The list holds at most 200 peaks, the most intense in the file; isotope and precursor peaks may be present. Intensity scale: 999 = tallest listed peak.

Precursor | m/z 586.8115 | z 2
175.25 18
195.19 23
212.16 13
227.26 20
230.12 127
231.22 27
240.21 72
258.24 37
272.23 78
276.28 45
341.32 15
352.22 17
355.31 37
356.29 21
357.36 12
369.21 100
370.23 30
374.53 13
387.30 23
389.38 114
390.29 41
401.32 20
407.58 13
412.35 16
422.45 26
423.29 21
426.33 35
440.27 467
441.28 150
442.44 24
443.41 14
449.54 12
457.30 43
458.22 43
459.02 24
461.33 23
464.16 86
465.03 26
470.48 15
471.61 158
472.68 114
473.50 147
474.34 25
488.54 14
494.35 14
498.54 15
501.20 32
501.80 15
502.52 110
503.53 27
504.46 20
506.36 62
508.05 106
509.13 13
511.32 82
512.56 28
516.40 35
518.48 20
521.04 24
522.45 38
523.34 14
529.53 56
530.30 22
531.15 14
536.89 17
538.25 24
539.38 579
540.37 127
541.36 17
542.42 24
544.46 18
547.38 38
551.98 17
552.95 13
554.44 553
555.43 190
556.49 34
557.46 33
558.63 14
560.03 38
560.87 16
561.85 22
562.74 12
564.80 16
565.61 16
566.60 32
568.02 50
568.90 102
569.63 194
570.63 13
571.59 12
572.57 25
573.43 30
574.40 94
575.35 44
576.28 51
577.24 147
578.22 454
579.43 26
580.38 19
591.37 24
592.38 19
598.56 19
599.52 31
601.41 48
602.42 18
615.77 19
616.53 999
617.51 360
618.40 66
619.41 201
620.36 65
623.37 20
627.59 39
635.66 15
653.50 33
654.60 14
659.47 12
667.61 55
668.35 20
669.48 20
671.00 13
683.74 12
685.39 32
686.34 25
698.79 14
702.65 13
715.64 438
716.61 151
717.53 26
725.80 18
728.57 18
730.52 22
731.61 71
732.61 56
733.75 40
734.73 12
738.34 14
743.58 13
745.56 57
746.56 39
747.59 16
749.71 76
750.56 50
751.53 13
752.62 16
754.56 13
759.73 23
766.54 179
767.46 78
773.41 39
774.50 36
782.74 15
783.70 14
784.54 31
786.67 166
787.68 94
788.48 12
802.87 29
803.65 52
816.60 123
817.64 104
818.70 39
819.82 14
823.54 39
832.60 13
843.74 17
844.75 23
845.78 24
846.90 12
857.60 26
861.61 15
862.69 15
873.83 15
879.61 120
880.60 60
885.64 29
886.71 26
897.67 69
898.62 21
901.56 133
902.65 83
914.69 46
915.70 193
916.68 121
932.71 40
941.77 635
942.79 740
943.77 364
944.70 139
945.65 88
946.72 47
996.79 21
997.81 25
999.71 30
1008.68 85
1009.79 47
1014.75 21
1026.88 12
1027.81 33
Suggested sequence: EQEAVNILEK [very high, 99%]
Chemical formula: C50H85N13O19
Cleavages seen: 7 of 9
From protein: Proteasome subunit alpha type (SELMODRAFT_272088, D8T290)
Residues: 172-181
Protein's organism: Selaginella moellendorffii
Measured neutral mass: 1171.608 Da
Assignments: a2+ (230.12); b2-H2O+ (240.21); y2+ (276.28); b3-H2O+ (369.21); b3+ (387.30); y3+ (389.38); y3+ M+1 (390.29); b4-H2O+ (440.27); y4+ (502.52); y4+ M+1 (503.53); b5-H2O+ (539.38); p-H2O++ (578.22); y5+ (616.53); y5+ M+1 (617.51); b6-H2O+ (653.50); b6-H2O+ M+1 (654.60); y6+ (715.64); y6+ M+1 (716.61); b7-H2O+ (766.54); b7+ (784.54); y7+ (786.67); y7+ M+1 (787.68); b8-H2O+ (879.61); y8+ (915.70); y8+ M+1 (916.68); b9-H2O+ (1008.68); b9-H2O+ M+1 (1009.79)

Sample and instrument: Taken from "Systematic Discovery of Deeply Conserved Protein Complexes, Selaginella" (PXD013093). Sample origin: Selaginella moellendorffii. Sample conditions: run type: fraction series; material: green tissue; extract: native protein extract, size exclusion chromatography; fraction: SEC fraction 12. Enzyme: trypsin. Measurements were performed with Orbitrap Fusion Lumos as the instrument. Fragment m/z values are accurate only to about 0.5.